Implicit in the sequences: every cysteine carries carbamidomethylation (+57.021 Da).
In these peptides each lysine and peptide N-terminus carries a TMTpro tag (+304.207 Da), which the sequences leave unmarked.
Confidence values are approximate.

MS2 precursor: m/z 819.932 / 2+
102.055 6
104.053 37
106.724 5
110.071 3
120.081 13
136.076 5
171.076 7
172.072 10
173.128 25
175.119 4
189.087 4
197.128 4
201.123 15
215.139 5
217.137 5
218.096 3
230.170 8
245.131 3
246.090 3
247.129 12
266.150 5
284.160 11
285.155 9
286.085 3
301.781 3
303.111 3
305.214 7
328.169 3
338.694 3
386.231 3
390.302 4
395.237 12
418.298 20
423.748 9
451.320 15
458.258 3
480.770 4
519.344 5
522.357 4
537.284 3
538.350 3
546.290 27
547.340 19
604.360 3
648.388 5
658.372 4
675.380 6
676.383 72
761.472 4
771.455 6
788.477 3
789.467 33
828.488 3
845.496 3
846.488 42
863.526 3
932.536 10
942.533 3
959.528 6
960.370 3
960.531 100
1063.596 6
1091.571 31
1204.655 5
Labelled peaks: y2 = 247.129, b1 = 418.298, b2 = 547.340, b3 = 676.383, b4 = 789.467, b5 = 846.488, b6 = 960.531, b7 = 1091.571, b8 = 1204.655, b3-H2O = 658.372, b4-H2O = 771.455, a1 = 390.302, a2 = 519.344, a3 = 648.388, a4 = 761.472, a6 = 932.536, internal-TS-H2O = 171.076, internal-GN = 172.072, internal-SL-CO = 173.128, internal-TS = 189.087, internal-LT-H2O = 197.128, internal-SL = 201.123, internal-LT = 215.139, internal-ML-CO = 217.137, internal-NM-CO = 218.096, internal-ML = 245.131, internal-NM = 246.090, internal-LGN = 285.155, internal-GNM = 303.111, E immonium = 102.055, M immonium = 104.053, cleaved tag = 305.214
Proposed sequence: LEELGNMLTSLD
Conf.: firm, 99%
Calculated mass: 1637.8507 Da; Share of listed intensity explained: 73%; Bond coverage: 9 of 11; Precursor neutral mass: 1637.849 Da

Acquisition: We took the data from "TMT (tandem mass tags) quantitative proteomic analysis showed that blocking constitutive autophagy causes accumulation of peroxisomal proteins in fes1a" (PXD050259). Source organism: Arabidopsis thaliana. Experimental condition: material: seedlings; medium: MS solid medium. Cleavage enzyme: trypsin. Fragmentation was carried out by HCD, with Q Exactive HF as the instrument.